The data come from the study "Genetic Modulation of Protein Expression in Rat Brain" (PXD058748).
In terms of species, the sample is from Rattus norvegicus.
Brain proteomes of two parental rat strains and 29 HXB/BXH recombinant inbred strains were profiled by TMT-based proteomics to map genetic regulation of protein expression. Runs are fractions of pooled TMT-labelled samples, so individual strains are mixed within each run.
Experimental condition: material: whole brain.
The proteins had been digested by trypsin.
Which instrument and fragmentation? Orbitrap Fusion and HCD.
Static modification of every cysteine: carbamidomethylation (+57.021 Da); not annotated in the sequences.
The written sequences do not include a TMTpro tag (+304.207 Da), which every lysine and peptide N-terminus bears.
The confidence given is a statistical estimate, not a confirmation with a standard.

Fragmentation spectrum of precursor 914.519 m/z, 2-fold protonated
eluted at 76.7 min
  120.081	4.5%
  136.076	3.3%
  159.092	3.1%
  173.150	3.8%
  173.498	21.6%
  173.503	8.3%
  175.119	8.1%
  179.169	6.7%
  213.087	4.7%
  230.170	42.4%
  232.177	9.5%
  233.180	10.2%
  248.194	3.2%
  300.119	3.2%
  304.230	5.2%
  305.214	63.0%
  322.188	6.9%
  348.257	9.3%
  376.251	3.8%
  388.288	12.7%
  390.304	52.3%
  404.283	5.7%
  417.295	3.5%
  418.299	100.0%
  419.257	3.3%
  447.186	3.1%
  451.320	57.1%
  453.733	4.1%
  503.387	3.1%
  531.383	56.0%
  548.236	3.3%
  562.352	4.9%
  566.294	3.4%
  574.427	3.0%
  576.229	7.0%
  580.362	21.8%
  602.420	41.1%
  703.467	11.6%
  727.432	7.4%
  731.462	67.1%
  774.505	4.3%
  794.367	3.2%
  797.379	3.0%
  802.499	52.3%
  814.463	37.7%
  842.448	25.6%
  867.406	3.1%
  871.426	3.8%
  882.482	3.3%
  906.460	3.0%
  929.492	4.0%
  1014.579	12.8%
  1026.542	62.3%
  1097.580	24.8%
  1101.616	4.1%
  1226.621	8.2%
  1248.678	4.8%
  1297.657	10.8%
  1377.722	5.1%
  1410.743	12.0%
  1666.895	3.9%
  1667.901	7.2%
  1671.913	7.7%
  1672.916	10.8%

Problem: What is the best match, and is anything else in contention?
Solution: ILAEAPDSFEK
Conf.: near certain, 99%
Runners-up: none found

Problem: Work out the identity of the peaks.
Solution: 120.081 is Imm-F, 213.087 is int(PD), 300.119 is int(PDS), 305.214 is tag ion, 390.304 is a1, 418.299 is b1, 447.186 is int(PDSF), 451.320 is y1, 503.387 is a2, 531.383 is b2, 562.352 is y2-H2O, 574.427 is a3, 576.229 is int(PDSFE), 580.362 is y2, 602.420 is b3, 703.467 is a4, 727.432 is y3, 731.462 is b4, 774.505 is a5, 802.499 is b5, 814.463 is y4, 929.492 is y5, 1014.579 is b7, 1026.542 is y6, 1097.580 is y7, 1101.616 is b8, 1226.621 is y8, 1248.678 is b9, 1297.657 is y9, 1377.722 is b10, 1410.743 is y10

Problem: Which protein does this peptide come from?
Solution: Nuclear pore complex protein Nup88 (Nup88, O08658), residues 522 to 532.

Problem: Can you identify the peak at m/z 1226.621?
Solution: You are looking at y8 at m/z 1226.621, which corresponds to the last 8 residues (EAPDSFEK), charge 1+.

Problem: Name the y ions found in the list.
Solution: y1, y2, y3, y4, y5, y6, y7, y8, y9 and y10.

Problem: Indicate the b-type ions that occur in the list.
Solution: b1, b2, b3, b4, b5, b7, b8, b9 and b10.